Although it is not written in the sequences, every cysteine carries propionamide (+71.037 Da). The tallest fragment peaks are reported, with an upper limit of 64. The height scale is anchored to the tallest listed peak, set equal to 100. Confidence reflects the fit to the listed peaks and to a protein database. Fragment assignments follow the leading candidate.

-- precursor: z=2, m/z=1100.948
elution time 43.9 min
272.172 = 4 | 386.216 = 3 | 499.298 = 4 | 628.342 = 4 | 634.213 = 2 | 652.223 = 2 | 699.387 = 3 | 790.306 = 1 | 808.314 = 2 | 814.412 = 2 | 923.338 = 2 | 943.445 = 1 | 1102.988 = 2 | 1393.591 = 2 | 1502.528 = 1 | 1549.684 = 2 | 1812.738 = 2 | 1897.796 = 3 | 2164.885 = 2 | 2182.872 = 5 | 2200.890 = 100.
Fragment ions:
272.172 → y2
386.216 → y3
499.298 → y4
628.342 → y5
699.387 → y6
814.412 → y7
943.445 → y8
1393.591 → y12
1549.684 → y14
1897.796 → y17
652.223 → b6
808.314 → b8
923.338 → b9
1502.528 → b14
634.213 → b6-H2O
790.306 → b8-H2O
2200.890 → p
Best match: SSESSCGVDGDYEDAELNPR
Chance of being right: 0.99
Chemical formula: C87H133N25O40S
Share of listed intensity explained: 93%
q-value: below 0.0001
Source protein: Breakpoint cluster region protein (BCR, P11274)
Residues: 235-254
Organism: Homo sapiens
Neutral mass: 2199.881 Da
Order not fixed by the main ion series: S1-E3, S4-C6, G7-V8, G10-Y12, P19-R20

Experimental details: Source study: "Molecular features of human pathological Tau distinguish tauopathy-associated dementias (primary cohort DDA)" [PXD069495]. The material is from Homo sapiens. Conditions of this sample: material: cerebral cortex; clinical group: chronic traumatic encephalopathy; extract: sarkosyl-insoluble fraction. The proteins underwent trypsin digestion. Spectrometer: timsTOF Pro.